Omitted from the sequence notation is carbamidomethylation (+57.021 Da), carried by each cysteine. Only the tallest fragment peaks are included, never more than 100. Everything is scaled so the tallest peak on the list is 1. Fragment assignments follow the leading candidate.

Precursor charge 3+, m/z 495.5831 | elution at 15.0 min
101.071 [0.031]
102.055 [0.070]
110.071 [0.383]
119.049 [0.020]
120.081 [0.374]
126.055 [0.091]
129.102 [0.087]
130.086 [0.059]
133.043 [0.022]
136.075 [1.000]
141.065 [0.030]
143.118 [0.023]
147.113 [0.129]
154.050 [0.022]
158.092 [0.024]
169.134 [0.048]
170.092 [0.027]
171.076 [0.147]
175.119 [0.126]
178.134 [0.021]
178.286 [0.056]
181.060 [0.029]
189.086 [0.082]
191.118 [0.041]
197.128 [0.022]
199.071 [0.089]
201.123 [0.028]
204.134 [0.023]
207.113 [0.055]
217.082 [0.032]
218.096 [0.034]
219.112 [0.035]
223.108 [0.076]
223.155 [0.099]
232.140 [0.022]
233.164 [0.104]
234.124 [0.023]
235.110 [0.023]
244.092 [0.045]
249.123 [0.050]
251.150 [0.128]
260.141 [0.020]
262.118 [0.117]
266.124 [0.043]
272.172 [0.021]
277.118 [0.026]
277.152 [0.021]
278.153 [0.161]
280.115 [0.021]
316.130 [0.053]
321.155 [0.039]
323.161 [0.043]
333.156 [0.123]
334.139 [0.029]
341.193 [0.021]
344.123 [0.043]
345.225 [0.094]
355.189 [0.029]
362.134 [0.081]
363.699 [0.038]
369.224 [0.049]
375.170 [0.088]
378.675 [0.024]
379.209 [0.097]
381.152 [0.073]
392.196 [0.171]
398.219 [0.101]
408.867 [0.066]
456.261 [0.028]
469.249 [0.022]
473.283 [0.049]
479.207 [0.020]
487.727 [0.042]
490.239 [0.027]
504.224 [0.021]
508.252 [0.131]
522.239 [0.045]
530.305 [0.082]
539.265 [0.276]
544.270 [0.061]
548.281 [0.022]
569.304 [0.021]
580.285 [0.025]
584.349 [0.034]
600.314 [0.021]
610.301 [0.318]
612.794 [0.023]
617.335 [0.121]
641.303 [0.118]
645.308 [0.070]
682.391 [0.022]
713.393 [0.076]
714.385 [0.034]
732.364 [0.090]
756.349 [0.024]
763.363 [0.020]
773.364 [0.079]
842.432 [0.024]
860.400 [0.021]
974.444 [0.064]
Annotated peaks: y(1) (175.12) | y(2) (232.14) | y(3) (379.21) | y(4) (508.25) | y(5) (645.31) | y(5)++ (323.16) | y(6) (773.36) | y(8) (974.44) | y(8)++ (487.73) | y(9)++ (544.27) | y(10)++ (612.79) | y(10)+++ (408.87) | b(3) (398.22) | y(1)-NH3 (158.09) | y(4)-H2O (490.24) | y(6)-NH3 (756.35) | y(6)-NH3++ (378.68) | y(8)-NH3++ (479.21) | a(2) (233.16) | int. EFG-H2O (316.13) | int. EFG (334.14) | immonium Q (101.07) | immonium E (102.06) | immonium H (110.07) | immonium F (120.08)
Rank 1: FLHLSNQHEFGR
Reliability: very strong
Chemical formula: C67H97N21O18; Monoisotopic mass: 1483.7320 Da; Bond coverage: 9 of 11; Source protein: Multifunctional procollagen lysine hydroxylase and glycosyltransferase LH3 (PLOD3, O60568); Position in protein: 503-514; Termini: one end was not made by the enzyme; Residues the ladder does not order: F1-L2, S5-N6

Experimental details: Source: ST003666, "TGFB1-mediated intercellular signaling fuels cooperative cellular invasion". Organism of origin: Homo sapiens. Experimental condition: material: conditioned medium; strain: follower subpopulation. The proteins underwent trypsin digestion. Instrument: Thermo Orbitrap Fusion Lumos Tribrid; fragmentation: HCD.